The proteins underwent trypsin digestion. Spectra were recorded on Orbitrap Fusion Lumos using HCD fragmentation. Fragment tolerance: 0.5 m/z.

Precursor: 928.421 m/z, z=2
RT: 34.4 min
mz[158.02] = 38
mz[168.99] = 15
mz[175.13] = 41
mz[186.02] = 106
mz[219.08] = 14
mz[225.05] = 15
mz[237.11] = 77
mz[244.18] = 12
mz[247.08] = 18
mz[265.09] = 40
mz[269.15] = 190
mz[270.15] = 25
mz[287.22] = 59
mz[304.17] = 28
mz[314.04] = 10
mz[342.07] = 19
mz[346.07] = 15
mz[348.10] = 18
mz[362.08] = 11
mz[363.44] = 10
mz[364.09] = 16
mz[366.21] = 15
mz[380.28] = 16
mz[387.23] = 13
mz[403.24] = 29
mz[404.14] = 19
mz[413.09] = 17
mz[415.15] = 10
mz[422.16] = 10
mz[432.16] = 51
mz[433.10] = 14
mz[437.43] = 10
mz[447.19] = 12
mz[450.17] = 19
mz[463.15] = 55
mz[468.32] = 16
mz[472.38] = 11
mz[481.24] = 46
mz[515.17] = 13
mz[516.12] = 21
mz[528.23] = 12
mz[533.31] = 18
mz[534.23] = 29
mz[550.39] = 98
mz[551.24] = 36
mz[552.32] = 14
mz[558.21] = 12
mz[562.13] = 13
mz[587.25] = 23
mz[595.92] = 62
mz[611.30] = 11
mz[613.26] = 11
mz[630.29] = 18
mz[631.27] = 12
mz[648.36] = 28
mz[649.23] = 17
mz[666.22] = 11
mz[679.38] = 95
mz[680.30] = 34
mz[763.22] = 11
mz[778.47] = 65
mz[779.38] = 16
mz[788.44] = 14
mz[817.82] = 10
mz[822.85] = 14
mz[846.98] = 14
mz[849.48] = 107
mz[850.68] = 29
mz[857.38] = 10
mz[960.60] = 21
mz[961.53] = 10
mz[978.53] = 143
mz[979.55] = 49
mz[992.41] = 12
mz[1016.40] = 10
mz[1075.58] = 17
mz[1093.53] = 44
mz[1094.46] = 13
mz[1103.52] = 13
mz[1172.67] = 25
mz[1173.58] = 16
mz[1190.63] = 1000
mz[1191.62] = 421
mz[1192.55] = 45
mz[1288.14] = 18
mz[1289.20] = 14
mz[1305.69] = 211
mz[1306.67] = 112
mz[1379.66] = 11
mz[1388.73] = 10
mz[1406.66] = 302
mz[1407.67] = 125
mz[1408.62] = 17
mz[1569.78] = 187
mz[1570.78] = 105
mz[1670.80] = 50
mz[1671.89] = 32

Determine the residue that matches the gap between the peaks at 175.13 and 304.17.
Gap 129.04: glutamate (E), residue mass 129.04.

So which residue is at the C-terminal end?
R, arginine.

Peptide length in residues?
Residues: 16.

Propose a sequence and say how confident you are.
  NATYTDPDEAVEFVER 99%

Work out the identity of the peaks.
175.13 y(1) | 186.02 b(2) | 269.15 b(3)-H2O | 304.17 y(2) | 403.24 y(3) | 432.16 b(4)-H2O | 433.10 b(4)-H2O isotope | 534.23 b(5)-NH3 | 550.39 y(4) | 595.92 y(10)++ | 648.36 b(6)-H2O | 679.38 y(5) | 680.30 y(5) isotope | 778.47 y(6) | 779.38 y(6) isotope | 849.48 y(7) | 960.60 y(8)-H2O | 978.53 y(8) | 979.55 y(8) isotope | 1093.53 y(9) | 1094.46 y(9) isotope | 1172.67 y(10)-H2O | 1190.63 y(10) | 1191.62 y(10) isotope | 1305.69 y(11) | 1406.66 y(12) | 1407.67 y(12) isotope | 1569.78 y(13) | 1570.78 y(13) isotope | 1670.80 y(14) | 1671.89 y(14) isotope

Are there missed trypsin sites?
Missed cleavages: none.